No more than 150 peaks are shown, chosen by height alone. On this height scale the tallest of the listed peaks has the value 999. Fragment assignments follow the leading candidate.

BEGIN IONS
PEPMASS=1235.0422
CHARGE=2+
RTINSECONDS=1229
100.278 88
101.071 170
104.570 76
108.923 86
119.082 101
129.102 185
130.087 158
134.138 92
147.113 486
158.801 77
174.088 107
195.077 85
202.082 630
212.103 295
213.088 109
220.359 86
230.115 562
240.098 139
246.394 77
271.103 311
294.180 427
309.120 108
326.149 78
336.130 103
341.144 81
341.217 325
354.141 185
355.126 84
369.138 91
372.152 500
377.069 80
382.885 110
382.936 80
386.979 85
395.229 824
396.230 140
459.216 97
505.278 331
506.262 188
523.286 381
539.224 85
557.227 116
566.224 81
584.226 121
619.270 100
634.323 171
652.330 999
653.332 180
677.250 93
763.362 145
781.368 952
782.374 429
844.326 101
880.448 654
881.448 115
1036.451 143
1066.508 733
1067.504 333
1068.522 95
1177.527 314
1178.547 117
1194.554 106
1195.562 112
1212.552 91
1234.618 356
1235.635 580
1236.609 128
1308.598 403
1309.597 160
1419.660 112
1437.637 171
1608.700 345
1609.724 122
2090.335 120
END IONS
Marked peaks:
101.071,immonium Q
129.102,y1-H2O
130.087,y1-NH3
147.113,y1
174.088,a2
202.082,b2
212.103,TQ-H2O internal
230.115,TQ internal
271.103,b3-H2O
294.180,y2
372.152,b4-H2O
395.229,y3
396.230,y3+i
459.216,TQTQ internal
505.278,y4-H2O
506.262,y4-NH3
523.286,y4
619.270,b6
634.323,y5-H2O
652.330,y5
653.332,y5+i
763.362,y6-H2O
781.368,y6
782.374,y6+i
844.326,b8-NH3
880.448,y7
881.448,y7+i
1066.508,y9
1067.504,y9+i
1177.527,y10-NH3
1194.554,y10
1195.562,y10+i
1308.598,y11
1309.597,y11+i
1419.660,y12-H2O
1437.637,y12
1608.700,y14
Putative peptide: NSSTQTQNGNENQGEVEEQTFK [99%]
Formula: C98H153N31O44; Monoisotopic mass: 2468.0688 Da; Precursor mass error: +0.4 ppm; Explained intensity: 73%; Observed mass: 2468.070 Da

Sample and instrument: Taxon: Homo sapiens. Conditions of this sample: material: purified centrosomes; extract: centrosome fraction; method: nanoLC-MS/MS, Q Exactive. Enzymatic digestion was performed using trypsin. MS/MS fragmentation: HCD.